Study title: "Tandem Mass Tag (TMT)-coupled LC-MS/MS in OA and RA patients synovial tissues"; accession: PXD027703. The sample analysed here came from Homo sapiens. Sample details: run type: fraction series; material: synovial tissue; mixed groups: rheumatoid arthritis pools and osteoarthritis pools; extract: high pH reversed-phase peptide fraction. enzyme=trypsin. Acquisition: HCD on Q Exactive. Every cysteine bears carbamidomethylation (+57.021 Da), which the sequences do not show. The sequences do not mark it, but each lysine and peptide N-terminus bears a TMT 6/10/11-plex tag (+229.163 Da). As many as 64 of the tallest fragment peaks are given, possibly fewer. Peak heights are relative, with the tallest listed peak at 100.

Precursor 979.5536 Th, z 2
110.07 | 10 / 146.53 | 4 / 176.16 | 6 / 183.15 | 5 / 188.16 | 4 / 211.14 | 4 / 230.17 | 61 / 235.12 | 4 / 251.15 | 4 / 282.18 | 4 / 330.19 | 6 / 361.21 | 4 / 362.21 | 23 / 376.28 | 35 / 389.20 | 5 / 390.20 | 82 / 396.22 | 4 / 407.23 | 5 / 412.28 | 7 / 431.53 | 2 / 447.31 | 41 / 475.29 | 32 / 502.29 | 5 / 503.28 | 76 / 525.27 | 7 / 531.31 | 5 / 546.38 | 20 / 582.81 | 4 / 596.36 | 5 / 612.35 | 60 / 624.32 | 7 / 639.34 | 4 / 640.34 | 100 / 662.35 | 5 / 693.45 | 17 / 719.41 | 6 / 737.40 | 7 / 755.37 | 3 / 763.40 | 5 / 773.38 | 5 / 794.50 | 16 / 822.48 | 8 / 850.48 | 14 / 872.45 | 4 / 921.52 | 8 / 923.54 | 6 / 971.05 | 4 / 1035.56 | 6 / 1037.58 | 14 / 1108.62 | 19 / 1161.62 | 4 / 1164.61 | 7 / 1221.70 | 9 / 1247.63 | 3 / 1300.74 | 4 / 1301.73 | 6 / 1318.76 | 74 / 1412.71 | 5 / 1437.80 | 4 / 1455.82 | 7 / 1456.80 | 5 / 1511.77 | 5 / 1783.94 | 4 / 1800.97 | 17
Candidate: CLHPLANETFVAK
Confidence: confident, 99%
Calculated mass: 1957.0861 Da
Backbone bonds with an ion: 12 of 12
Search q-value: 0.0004
Taxon: Homo sapiens
Precursor neutral mass: 1957.093 Da
Annotated peaks: {"Imm-H": 110.07, "PL-CO internal": 183.15, "PL internal": 211.14, "intact tag": 230.17, "HP internal": 235.12, "LH internal": 251.15, "PLA internal": 282.18, "a1": 362.21, "y1": 376.28, "b1": 390.20, "PLAN internal": 396.22, "y2": 447.31, "a2": 475.29, "b2": 503.28, "PLANE internal": 525.27, "y3": 546.38, "a3": 612.35, "b9-H2O^2": 624.32, "b3": 640.34, "y4": 693.45, "y11-H2O^2": 719.41, "b4": 737.40, "y5": 794.50, "a5": 822.48, "b5": 850.48, "b6": 921.52, "y6": 923.54, "b7": 1035.56, "y7": 1037.58, "y8": 1108.62, "b8": 1164.61, "y9": 1221.70, "y10-H2O": 1300.74, "y10-NH3": 1301.73, "y10": 1318.76, "b10": 1412.71, "y11-H2O": 1437.80, "y11": 1455.82}